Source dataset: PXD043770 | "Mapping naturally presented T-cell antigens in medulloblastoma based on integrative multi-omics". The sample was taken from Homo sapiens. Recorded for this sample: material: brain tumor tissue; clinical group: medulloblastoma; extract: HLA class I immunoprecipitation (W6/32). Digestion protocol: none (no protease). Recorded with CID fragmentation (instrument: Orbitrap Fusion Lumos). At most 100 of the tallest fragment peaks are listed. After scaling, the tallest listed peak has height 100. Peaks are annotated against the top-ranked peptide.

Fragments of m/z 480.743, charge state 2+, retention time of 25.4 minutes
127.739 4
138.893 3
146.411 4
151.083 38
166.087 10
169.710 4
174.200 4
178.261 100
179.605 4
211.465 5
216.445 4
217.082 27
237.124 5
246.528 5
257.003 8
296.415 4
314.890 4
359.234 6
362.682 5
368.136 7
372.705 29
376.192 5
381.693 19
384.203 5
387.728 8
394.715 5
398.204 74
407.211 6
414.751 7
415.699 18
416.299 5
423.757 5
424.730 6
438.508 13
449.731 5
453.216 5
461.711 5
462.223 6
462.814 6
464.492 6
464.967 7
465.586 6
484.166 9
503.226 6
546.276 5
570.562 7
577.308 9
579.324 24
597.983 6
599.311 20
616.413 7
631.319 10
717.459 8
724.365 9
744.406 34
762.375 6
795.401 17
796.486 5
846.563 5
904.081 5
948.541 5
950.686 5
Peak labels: y1 +F 166.087; y2 +A 237.124; y4 +HE 503.226; y5 +K 631.319; y6 +I 744.406; y6++ 372.705; b2 +SE 217.082; b6 724.365; b6++ 362.682; b7 +A 795.401; b7++ 398.204; b5-H2O 577.308
Putative IDs: {"SEIKHEAF": 0.99}
PTMs: none
Monoisotopic mass: 959.4712 Da
Explained intensity: 33%
Bond coverage: 5 of 7
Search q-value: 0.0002
Protein's organism: Homo sapiens
Observed mass: 959.471 Da
Order taken from the database: S1-E2, H5-E6